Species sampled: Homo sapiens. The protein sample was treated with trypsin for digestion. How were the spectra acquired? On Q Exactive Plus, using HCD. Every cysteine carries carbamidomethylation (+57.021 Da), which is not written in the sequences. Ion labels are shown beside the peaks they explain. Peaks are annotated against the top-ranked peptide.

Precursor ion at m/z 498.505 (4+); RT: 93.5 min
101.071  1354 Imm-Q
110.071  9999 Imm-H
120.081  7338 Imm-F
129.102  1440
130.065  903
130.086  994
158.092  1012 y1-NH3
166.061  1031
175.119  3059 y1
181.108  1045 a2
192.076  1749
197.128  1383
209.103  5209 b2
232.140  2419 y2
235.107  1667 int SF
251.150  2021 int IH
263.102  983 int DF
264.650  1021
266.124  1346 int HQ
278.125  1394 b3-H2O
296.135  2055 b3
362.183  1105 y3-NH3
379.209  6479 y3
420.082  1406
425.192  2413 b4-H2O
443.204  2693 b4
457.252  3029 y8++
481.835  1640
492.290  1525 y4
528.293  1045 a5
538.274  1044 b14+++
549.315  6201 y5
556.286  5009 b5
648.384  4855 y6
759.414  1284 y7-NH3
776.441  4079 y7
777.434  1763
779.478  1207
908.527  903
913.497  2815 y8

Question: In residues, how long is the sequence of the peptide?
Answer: Residue count: 17.

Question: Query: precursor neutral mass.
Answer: 1989.991 Da, the result of (m/z minus 1.00728) times 4.

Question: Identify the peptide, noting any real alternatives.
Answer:
* AHSFLM[Oxidation]DFIHQVGLFGR [99%]

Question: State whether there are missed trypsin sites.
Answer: There are none.